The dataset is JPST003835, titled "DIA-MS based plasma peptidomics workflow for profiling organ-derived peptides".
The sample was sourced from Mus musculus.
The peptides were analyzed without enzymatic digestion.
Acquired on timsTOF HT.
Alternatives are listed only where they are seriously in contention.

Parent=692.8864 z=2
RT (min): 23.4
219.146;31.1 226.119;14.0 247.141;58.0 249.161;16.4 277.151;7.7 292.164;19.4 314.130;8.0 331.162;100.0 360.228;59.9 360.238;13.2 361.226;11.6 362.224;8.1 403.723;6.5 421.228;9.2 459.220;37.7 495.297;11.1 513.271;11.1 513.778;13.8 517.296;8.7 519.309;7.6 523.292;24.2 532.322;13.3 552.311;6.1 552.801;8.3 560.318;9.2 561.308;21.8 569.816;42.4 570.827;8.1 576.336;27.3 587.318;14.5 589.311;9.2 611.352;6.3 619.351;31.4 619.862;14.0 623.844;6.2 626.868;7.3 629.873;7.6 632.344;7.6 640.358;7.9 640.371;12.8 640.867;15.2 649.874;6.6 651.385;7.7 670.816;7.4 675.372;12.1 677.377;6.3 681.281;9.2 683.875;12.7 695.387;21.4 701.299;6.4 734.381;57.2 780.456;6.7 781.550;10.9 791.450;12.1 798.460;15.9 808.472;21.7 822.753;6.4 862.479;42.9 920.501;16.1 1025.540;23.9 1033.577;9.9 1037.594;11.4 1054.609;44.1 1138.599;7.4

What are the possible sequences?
{"FVLYKFKQPQS": 0.99}

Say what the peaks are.
a2+ 219.146 | int QP 226.119 | b2+ 247.141 | int YK 292.164 | y3-NH3+ 314.130 | y3+ 331.162 | b3+ 360.228 | y4+ 459.220 | a4+ 495.297 | y8++ 513.271 | b4+ 523.292 | int KFKQ 532.322 | y9-NH3++ 561.308 | y9++ 569.816 | b9++ 576.336 | y5+ 587.318 | y10++ 619.351 | b10++ 640.358 | b5+ 651.385 | parent-H2O++ 683.875 | y6+ 734.381 | b6-H2O+ 780.456 | b6+ 798.460 | y7+ 862.479 | y8+ 1025.540 | b8-NH3+ 1037.594 | b8+ 1054.609

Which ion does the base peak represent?
m/z 331.162 is identified as y3+, representing the last 3 residues (PQS), charge 1+.

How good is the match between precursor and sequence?
The expected m/z is 692.8848, making the error +2.3 ppm.

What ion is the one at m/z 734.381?
The peak at m/z 734.381 is assigned to y6+, which represents the last 6 residues (FKQPQS), charge 1+.